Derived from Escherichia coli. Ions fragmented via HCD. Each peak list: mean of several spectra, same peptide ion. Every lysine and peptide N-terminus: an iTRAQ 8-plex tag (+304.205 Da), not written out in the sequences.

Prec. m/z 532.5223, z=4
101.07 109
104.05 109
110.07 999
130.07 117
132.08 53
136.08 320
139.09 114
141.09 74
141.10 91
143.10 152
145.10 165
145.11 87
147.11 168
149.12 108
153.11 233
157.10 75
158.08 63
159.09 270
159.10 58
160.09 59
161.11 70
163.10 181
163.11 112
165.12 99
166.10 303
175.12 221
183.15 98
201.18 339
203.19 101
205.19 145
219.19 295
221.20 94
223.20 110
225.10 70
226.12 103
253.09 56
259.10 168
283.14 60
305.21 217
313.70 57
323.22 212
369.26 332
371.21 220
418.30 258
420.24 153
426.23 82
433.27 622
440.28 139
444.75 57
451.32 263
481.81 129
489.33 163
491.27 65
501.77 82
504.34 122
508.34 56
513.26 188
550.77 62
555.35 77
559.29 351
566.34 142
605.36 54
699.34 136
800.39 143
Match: IAHDFNDPLTWSHNR, 0.99
PTMs: only the fixed ones | Calculated mass: 2126.0600 Da | Bond coverage: 12 of 14 | Residues the ladder does not order: P8-L9, H13-N14
Fragment ions: 175.12 = y1, 426.23 = y3, 513.26 = y4, 699.34 = y5, 800.39 = y6, 418.30 = b1, 489.33 = b2, 313.70 = b3 2+, 371.21 = b4 2+, 444.75 = b5 2+, 501.77 = b6 2+, 559.29 = b7 2+, 550.77 = b7-NH3 2+, 110.07 = imm H, 159.09 = imm W, 305.21 = tag ion